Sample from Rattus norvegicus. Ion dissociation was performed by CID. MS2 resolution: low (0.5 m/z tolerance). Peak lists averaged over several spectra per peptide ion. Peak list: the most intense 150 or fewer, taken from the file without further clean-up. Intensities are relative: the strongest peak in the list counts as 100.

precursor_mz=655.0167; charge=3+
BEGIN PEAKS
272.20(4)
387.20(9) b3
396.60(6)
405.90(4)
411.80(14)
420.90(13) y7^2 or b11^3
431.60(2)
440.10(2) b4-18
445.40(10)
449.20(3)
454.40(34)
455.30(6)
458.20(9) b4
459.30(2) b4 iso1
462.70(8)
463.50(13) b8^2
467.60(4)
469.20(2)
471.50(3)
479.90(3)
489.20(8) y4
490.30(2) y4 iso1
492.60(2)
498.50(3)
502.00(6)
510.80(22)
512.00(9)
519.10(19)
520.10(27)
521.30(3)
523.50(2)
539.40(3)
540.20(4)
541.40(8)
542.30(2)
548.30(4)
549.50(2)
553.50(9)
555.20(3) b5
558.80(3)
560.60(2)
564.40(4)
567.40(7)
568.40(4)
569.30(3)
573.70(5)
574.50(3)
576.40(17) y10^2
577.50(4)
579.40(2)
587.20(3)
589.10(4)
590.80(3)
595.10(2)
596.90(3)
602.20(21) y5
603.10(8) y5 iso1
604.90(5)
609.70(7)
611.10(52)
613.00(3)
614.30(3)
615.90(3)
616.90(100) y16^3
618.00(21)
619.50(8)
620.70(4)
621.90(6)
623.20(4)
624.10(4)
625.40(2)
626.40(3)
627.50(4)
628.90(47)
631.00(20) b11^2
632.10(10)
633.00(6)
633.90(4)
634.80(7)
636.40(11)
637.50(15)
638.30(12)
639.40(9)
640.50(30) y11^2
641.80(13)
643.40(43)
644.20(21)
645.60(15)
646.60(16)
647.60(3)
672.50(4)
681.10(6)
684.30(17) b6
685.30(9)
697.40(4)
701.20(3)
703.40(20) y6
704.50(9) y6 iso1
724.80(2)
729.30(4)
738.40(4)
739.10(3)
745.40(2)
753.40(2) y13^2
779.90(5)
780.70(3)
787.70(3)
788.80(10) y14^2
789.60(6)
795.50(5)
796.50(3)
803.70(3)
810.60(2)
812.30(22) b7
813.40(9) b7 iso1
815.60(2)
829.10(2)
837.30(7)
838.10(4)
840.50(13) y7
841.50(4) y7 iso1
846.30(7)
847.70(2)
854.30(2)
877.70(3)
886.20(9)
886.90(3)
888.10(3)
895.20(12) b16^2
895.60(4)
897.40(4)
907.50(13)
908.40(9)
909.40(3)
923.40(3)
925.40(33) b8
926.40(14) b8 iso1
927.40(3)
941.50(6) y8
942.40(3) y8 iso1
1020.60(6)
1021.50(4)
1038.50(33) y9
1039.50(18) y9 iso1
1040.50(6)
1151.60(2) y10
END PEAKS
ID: DRDAPEKLPTHTINTVR (secure, 99%)
Molecular formula: C83H139N27O28; Calculated mass: 1962.0283 Da; Backbone bonds with an ion: 13 of 16; Source protein: Mitochondrial Rho GTPase 2 (Rhot2, Q7TSA0); Protein's organism: Rattus norvegicus; Order not shown by the fragments: R2-D3, N14-V16